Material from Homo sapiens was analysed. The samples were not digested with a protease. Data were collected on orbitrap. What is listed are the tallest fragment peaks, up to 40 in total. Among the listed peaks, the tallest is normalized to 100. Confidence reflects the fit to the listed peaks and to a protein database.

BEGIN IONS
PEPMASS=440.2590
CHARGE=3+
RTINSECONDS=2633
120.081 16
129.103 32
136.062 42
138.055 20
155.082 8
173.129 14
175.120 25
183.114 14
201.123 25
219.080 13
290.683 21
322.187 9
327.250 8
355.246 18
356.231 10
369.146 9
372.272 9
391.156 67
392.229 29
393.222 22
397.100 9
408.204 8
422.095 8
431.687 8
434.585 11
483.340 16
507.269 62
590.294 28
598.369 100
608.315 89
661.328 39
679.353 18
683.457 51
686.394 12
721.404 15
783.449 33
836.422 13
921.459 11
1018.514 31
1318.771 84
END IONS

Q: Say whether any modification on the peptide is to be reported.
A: No, none.

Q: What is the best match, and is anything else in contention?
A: RVVKDITNAFR (high)

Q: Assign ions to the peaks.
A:
120.081,Imm-F
175.120,y1
290.683,b5-H2O²⁺
322.187,y2
327.250,a3
355.246,b3
356.231,b6²⁺
393.222,y3
434.585,p-NH3³⁺
483.340,b4
507.269,y4
598.369,b5
608.315,y5
721.404,y6
836.422,y7